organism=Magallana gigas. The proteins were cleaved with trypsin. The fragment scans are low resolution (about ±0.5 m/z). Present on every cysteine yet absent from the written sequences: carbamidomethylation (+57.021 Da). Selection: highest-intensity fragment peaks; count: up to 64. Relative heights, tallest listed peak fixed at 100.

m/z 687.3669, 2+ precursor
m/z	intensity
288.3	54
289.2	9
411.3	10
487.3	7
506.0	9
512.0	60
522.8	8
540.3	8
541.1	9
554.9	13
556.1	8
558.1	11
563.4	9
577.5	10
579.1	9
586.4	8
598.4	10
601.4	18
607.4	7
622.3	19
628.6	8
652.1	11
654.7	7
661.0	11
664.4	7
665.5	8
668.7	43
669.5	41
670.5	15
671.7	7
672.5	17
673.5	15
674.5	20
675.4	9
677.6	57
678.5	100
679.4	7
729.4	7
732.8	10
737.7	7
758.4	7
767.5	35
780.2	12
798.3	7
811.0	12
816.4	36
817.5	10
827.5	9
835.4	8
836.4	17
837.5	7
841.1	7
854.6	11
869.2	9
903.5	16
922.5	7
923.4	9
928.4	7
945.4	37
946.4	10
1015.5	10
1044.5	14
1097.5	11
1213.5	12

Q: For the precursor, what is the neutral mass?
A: In daltons, 1372.719, from (m/z − 1.00728) × 2.

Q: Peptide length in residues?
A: 12 residues in total.

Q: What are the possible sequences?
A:
1. ESIVESQNNILK	99%

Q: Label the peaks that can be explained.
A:
487.3	y4
601.4	y5
729.4	y6
816.4	y7
945.4	y8
1044.5	y9
522.8	y9²⁺
558.1	b5
798.3	y7-H2O
928.4	y8-NH3
411.3	b4-H2O
540.3	b5-H2O
1097.5	b10-NH3
678.5	precursor-H2O²⁺
817.5	y7+i
946.4	y8+i

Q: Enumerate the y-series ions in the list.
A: y4, y5, y6, y7, y8 and y9.